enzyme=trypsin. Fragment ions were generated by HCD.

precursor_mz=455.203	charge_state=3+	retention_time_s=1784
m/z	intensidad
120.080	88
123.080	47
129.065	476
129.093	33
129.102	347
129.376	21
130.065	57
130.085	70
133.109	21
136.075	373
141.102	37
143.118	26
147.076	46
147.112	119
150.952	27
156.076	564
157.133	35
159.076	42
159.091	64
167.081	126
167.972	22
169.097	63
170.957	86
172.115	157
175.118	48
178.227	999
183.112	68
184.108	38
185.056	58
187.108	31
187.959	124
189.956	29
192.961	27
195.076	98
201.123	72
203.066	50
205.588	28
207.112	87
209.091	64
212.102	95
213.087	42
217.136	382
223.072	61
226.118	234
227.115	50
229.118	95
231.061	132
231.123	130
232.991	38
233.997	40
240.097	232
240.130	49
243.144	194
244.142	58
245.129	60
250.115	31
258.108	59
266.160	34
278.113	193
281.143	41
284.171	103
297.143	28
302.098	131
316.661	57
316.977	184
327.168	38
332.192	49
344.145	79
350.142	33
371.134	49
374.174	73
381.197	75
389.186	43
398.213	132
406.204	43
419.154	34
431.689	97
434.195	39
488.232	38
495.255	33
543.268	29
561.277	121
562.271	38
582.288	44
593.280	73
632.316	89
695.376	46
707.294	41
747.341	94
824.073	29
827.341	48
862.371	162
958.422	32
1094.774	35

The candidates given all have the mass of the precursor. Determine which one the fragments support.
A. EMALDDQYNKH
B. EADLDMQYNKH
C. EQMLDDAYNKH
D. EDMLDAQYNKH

C, peptide EQMLDDAYNKH. b and y ion matches: 5 for A, 5 for B, 13 for C and 5 for D.

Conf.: 99%
Fragment matches: immonium Y at 136.075; y(1) at 156.076; b(2)-H2O at 240.097; b(2) at 258.108; y(2)-H2O at 266.160; y(4)^2 at 281.143; y(2) at 284.171; DDA internal at 302.098; y(5)^2 at 316.661; LDD internal at 344.145; b(3)-H2O at 371.134; y(6)^2 at 374.174; y(3) at 398.213; y(7)^2 at 431.689; y(8)^2 at 488.232; y(4)-H2O at 543.268; y(4) at 561.277; y(5) at 632.316; y(6) at 747.341; y(7) at 862.371; y(8)-NH3 at 958.422